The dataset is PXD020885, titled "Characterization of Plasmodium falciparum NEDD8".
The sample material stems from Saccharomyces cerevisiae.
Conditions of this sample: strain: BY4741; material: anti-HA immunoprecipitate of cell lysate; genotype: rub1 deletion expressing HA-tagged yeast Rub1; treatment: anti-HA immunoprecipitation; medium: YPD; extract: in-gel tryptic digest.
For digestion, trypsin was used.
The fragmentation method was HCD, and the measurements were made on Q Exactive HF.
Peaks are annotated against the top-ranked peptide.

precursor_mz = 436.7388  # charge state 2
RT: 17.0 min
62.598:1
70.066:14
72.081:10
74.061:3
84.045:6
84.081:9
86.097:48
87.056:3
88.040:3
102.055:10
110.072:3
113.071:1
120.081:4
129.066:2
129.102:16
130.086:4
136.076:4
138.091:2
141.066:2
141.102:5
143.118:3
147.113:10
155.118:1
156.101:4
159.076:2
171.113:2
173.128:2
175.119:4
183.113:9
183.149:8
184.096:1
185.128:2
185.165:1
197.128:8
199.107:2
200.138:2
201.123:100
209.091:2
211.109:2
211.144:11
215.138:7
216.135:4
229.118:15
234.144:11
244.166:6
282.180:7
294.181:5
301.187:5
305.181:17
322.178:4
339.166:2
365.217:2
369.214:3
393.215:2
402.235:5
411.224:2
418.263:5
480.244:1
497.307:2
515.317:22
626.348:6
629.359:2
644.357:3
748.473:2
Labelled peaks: 147.113 -> y1 +K, 234.144 -> y2 +S, 305.181 -> y3 +A, 418.263 -> y4 +L, 515.317 -> y5 +P, 644.357 -> y6 +E, 229.118 -> b2 +DL, 129.102 -> y1-H2O, 130.086 -> y1-NH3, 216.135 -> y2-H2O, 497.307 -> y5-H2O, 626.348 -> y6-H2O, 211.109 -> b2-H2O, 88.040 -> a1, 201.123 -> a2, 141.066 -> internal AS-H2O, 159.076 -> internal AS, 183.149 -> internal PL-CO, 185.128 -> internal LA, 211.144 -> internal PL, 282.180 -> internal PLA, 369.214 -> internal PLAS, 411.224 -> internal EPLA, 70.066 -> imm(P), 84.045 -> imm(E-H2O), 84.081 -> imm(K-NH3), 86.097 -> imm(L/I), 102.055 -> imm(E)
Best candidate: DLEPLASK
Estimated confidence: confident, 99%
Chemical formula: C38H65N9O14
Monoisotopic mass: 871.4651 Da
Bonds covered: 6 of 7
Source protein: NEDD8-activating enzyme E1 regulatory subunit (ULA1, Q12059)
Residues: 71-78
Protein's organism: Saccharomyces cerevisiae